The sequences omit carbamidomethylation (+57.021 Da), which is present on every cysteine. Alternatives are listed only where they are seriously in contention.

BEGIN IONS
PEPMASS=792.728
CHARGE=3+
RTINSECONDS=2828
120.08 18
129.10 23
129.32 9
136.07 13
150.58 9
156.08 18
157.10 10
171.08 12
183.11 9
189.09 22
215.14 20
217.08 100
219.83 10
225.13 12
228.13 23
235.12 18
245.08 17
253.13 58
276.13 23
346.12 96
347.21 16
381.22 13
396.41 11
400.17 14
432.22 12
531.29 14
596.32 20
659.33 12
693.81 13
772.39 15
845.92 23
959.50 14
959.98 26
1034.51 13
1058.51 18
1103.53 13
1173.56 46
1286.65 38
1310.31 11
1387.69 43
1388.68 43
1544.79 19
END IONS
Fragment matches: y1 156.08; y2 253.13; y5 596.32; y9 1058.51; y10 1173.56; y11 1286.65; y12 1387.69; y14(2+) 772.39; y15(2+) 845.92; y18(2+) 959.50; b2 217.08; b3 346.12; y2-H2O 235.12; a2 189.09; int GV-CO 129.10; int GV 157.10; int TI 215.14; int GVA 228.13; int DE 245.08; int AFG 276.13; imm(F) 120.08; y12 isotope 1388.68
Hits:
#1 TDEIGVAFGVTIDFDTVNKTPH, probability 0.99
Chemical formula: C106H162N26O36; Calculated monoisotopic mass: 2375.1645 Da; Explained intensity: 73%; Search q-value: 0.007; Protein: Glycine--tRNA ligase (GARS1, P41250); Species: Homo sapiens; Observed mass: 2375.162 Da

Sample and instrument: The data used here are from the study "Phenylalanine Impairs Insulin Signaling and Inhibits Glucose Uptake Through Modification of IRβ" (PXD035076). The sample was taken from Homo sapiens. The sample: strain: HepG2; material: cells; genotype: ectopic expression of FLAG-tagged insulin receptor; extract: anti-FLAG immunoprecipitate of insulin receptor, on-bead trypsin digest. enzyme=trypsin. Instrument: Orbitrap Fusion Lumos, HCD.